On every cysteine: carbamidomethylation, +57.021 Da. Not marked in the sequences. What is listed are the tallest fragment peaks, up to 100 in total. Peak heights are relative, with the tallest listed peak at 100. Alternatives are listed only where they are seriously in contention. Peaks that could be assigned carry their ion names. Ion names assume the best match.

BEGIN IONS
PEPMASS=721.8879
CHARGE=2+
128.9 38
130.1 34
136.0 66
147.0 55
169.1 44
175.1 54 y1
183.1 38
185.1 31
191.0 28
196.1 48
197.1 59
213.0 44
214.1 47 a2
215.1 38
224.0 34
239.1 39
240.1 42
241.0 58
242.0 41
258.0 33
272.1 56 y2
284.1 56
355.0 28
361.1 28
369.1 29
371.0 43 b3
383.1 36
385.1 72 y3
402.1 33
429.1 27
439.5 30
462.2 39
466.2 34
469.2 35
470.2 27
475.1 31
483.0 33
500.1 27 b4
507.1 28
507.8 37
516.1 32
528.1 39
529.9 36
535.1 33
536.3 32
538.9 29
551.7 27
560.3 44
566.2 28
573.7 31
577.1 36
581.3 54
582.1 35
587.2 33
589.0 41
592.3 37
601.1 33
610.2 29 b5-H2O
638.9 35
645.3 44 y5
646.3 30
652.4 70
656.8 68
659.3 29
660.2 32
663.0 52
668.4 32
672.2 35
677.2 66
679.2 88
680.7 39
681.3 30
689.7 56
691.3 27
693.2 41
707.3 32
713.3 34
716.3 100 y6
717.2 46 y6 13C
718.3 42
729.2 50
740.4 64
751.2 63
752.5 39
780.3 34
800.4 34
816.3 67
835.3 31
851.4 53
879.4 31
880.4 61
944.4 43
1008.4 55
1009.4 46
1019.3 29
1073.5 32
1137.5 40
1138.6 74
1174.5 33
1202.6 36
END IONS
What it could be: {"QLEEQVALM(+15.99)IPR": 0.90}
Mods: oxidation on M9
Calculated mass: 1441.7599 Da
Mass error: +0.9 ppm
Backbone bonds with an ion: 7 of 11
Species: Trichodesmium erythraeum
Measured neutral mass: 1441.761 Da
Order not fixed by the main ion series: Q1-E3, Q5-V6, L8-M9

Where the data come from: The sample was obtained from Trichodesmium erythraeum IMS101. The sample: strain: IMS101. Protein digestion was performed with trypsin. Measurements were performed with Orbitrap Fusion as the instrument. Expect fragment mass errors of up to 0.5 m/z.